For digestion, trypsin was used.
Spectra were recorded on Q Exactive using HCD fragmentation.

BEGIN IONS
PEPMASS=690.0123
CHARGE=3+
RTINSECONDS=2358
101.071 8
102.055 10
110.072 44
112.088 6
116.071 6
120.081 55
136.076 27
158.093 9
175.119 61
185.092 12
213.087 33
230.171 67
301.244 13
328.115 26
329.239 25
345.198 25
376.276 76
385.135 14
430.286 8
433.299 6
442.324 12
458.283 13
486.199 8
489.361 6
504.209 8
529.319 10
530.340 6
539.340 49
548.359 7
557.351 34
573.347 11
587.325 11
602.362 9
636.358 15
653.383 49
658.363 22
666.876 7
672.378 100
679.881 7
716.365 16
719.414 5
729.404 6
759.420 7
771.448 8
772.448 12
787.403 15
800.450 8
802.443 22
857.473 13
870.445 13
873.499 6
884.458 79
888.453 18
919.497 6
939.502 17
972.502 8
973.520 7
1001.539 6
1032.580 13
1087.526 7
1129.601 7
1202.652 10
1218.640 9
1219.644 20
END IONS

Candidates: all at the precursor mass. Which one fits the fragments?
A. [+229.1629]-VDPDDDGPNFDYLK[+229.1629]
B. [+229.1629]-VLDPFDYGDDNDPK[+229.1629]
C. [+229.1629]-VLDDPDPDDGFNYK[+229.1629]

Option C, [+229.1629]-VLDDPDPDDGFNYK[+229.1629]. b and y ion matches: 3 for A, 4 for B and 12 for C.

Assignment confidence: confident
Ions assigned:
y1: 376.28
y2: 539.34
y3: 653.38
y4: 800.45
y5: 857.47
y6: 972.50
y7: 1087.53
b1: 329.24
b2: 442.32
b3: 557.35
b4: 672.38
b6: 884.46
y3-NH3: 636.36
a1: 301.24
internal-DP-CO: 185.09
internal-DP: 213.09
internal-DDP: 328.12
internal-PDDG: 385.14
imm F: 120.08
imm Y: 136.08
intact tag: 230.17